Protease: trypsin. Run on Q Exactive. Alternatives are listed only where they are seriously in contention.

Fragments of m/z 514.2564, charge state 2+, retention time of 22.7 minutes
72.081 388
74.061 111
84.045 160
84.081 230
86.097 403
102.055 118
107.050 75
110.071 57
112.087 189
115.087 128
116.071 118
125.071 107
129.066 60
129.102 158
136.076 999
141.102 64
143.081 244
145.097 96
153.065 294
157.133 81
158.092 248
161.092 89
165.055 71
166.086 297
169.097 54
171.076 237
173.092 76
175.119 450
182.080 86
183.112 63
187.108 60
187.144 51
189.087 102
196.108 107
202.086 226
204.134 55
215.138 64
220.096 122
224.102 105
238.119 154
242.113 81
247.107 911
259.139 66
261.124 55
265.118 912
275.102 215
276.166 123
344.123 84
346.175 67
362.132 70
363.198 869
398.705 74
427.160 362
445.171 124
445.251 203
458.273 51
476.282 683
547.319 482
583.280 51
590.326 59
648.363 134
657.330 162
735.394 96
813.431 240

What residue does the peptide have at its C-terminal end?
Arginine (R).

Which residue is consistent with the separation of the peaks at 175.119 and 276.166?
Delta = 101.047; match: threonine (T) (residue mass 101.048).

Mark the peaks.
175.119 (y1), 276.166 (y2), 363.198 (y3), 476.282 (y4), 547.319 (y5), 648.363 (y6), 735.394 (y7), 158.092 (y1-NH3), 259.139 (y2-NH3), 346.175 (y3-NH3), 458.273 (y4-H2O), 275.102 (b2-H2O), 362.132 (b3-H2O), 102.055 (a1), 265.118 (a2), 145.097 (internal TA-CO), 161.092 (internal ST-CO), 171.076 (internal ST-H2O), 173.092 (internal TA), 189.087 (internal ST), 74.061 (T immonium), 84.045 (E-H2O immonium), 86.097 (L/I immonium), 112.087 (R-NH3 immonium), 136.076 (Y immonium)

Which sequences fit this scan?
EYSTALSTR - 99%

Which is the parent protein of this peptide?
Ribosomal RNA large subunit methyltransferase K/L-like methyltransferase domain-containing protein (BG04_2798, A0A0B6AKW8), residues 160 to 168.

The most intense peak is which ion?
It is Y immonium at m/z 136.076: the immonium ion of tyrosine.

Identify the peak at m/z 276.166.
The ion at m/z 276.166 is y2, corresponding to the last 2 residues (TR), charge 1+.